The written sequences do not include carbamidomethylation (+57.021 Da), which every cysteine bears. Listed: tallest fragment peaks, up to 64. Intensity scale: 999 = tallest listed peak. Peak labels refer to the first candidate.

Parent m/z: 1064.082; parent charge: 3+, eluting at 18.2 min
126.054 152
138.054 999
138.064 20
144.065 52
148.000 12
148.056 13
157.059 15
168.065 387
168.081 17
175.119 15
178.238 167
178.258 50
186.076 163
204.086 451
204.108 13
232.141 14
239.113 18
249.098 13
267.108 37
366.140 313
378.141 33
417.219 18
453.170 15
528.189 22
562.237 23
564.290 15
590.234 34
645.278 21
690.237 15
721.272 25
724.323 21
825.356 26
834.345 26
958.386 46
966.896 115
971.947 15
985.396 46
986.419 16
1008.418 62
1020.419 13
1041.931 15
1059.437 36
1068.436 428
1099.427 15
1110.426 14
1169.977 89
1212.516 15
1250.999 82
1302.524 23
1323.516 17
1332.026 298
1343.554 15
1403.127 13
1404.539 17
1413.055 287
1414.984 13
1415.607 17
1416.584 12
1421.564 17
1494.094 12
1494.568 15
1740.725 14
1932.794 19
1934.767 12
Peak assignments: 175.119 is y1 +R, 232.141 is y2 +G, 417.219 is y4 +GQ, 564.290 is y5 +F, 724.323 is y6 +C, 825.356 is y7 +T, 985.396 is y8 +C, 1099.427 is y9 +N, 1212.516 is y10 +L, 1343.554 is y11 +M, 267.108 is b2 +HE, 453.170 is b4 +EG, 590.234 is b5 +H, 721.272 is b6 +M, 834.345 is b7 +L, 249.098 is b2-H2O, 378.141 is b3-H2O, 239.113 is a2, 562.237 is a5, 138.054 is oxonium HexNAc fragment, 144.065 is oxonium HexNAc fragment, 168.065 is oxonium HexNAc-2H2O, 186.076 is oxonium HexNAc-H2O, 204.086 is oxonium HexNAc, 366.140 is oxonium HexHexNAc, 528.189 is oxonium Hex2HexNAc, 966.896 is Y0 2+, 1068.436 is Y1 2+, 1169.977 is Y2 2+, 1250.999 is Y3 2+, 1332.026 is Y4 2+, 1413.055 is Y5 2+, 1932.794 is Y0
Peptide: HEEGHMLN(+1257.45)CTCFGQGR, probability 90%
Modifications: an N-glycan of composition HexNAc3Hex4 on N8; Share of listed intensity explained: 82%; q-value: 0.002; Observed mass: 3189.224 Da

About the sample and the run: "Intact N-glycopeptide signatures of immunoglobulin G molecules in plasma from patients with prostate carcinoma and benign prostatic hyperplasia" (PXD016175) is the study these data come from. Biological source: Homo sapiens. Recorded for this sample: material: blood plasma, purified IgG; clinical group: benign prostatic hyperplasia; extract: HILIC N-glycopeptide enrichment. Protein cleavage by trypsin. Measured on Orbitrap Fusion Lumos (HCD).